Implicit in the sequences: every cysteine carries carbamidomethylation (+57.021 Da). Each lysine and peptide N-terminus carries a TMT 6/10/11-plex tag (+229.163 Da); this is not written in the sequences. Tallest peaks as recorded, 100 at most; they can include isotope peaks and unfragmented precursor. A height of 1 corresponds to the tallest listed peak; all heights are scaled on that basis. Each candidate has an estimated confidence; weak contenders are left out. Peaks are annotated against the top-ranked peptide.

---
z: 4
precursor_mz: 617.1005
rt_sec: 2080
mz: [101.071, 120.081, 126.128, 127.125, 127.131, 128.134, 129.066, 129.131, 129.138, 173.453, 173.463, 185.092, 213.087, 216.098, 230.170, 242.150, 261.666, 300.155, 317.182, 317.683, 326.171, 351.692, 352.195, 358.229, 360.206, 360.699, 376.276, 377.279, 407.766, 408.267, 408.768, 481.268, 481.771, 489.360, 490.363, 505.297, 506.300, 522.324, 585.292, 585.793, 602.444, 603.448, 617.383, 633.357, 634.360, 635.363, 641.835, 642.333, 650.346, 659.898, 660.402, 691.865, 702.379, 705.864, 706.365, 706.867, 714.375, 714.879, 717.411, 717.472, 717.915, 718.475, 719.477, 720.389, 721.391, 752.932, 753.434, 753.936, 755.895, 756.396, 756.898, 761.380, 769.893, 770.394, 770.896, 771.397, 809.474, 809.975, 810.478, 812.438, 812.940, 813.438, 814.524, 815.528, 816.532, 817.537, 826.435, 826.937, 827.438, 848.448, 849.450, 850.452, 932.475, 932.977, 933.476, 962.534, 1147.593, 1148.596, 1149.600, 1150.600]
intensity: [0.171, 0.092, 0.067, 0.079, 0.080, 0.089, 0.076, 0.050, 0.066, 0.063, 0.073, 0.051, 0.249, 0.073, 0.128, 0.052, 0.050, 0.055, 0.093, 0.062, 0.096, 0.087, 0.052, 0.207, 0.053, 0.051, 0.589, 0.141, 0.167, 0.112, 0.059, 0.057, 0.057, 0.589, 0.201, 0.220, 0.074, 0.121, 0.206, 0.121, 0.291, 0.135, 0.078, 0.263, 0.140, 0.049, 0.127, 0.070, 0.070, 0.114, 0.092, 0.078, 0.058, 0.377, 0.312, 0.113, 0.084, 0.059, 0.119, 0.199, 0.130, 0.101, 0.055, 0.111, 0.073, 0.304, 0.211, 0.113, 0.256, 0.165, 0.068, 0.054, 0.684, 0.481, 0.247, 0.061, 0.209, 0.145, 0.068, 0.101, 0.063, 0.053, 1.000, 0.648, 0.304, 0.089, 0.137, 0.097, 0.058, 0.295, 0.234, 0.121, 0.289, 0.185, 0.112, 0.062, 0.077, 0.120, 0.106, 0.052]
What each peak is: -
First choice: no confident match
Precursor neutral mass: 2464.373 Da

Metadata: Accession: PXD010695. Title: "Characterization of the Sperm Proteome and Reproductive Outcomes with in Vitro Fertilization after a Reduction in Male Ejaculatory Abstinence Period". Species of origin: Homo sapiens. Conditions of this sample: material: sperm from semen; clinical group: normal. The peptides result from digestion with trypsin. How were the spectra acquired? On Orbitrap Fusion, using HCD.